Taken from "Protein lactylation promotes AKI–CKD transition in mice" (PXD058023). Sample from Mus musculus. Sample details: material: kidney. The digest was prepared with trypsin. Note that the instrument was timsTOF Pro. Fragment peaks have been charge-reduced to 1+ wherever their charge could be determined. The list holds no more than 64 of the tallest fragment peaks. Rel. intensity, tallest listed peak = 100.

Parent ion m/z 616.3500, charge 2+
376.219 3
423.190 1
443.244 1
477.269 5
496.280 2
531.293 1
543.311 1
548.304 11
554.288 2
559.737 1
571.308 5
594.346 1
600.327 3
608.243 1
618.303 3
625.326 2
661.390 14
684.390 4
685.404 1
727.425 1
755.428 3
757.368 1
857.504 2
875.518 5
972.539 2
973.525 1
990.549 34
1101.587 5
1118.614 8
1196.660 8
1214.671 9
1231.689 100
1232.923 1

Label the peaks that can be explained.
| m/z | ion |
|---|---|
| 376.219 | y3 |
| 477.269 | y4 |
| 548.304 | y5 |
| 661.390 | y6 |
| 875.518 | y7 |
| 990.549 | y8 |
| 1118.614 | y9 |
| 571.308 | b4 |
| 684.390 | b5 |
| 755.428 | b6 |
| 857.504 | y7-18 |
| 972.539 | y8-18 |
| 973.525 | y8-17 |
| 1101.587 | y9-17 |
| 554.288 | b4-17 |
| 543.311 | a4 |
| 1231.689 | parent |

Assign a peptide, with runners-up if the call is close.
LQDK[+86.0368]LATTQK (90%)

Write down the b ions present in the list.
b4, b5 and b6.

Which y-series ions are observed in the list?
y3, y4, y5, y6, y7, y8 and y9.